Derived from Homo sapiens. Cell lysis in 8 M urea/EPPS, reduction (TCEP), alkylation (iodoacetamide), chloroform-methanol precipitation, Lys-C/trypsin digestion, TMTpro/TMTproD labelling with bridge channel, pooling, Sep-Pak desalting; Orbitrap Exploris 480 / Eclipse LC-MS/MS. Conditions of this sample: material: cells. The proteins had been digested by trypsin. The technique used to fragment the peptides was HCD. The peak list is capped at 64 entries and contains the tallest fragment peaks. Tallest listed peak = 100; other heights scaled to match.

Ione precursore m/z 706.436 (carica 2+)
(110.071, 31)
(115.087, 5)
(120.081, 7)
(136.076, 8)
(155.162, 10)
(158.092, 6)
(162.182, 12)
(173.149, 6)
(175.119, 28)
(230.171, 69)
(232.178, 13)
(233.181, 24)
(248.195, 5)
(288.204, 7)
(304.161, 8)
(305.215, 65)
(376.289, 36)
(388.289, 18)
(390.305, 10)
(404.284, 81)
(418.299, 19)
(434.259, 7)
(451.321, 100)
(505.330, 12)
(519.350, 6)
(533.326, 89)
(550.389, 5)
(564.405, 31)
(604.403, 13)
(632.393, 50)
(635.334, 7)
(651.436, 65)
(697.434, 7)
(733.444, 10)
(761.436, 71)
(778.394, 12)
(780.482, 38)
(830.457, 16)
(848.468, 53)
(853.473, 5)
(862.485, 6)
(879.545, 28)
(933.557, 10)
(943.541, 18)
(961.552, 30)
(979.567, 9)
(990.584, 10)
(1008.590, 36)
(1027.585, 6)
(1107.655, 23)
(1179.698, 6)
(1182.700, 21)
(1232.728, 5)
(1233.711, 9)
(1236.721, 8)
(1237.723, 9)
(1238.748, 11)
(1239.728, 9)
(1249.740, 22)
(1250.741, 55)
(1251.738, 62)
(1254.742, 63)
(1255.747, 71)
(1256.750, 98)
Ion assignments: {"305.22": "tag ion", "376.29": "a1", "404.28": "b1", "451.32": "y1", "505.33": "a2", "533.33": "b2", "564.41": "y2", "604.40": "a3", "632.39": "b3", "651.44": "y3", "697.43": "prec-H2O 2+", "733.44": "a4", "761.44": "b4", "780.48": "y4", "830.46": "b5-H2O", "848.47": "b5", "879.55": "y5", "933.56": "a6", "943.54": "b6-H2O", "961.55": "b6", "990.58": "y6-H2O", "1008.59": "y6"}
Peptide call: (tmtpro)-VEVESIK(tmtpro)
Probability: 0.60
Next best: (tmtpro)-VEVESLK(tmtpro), probability 0.35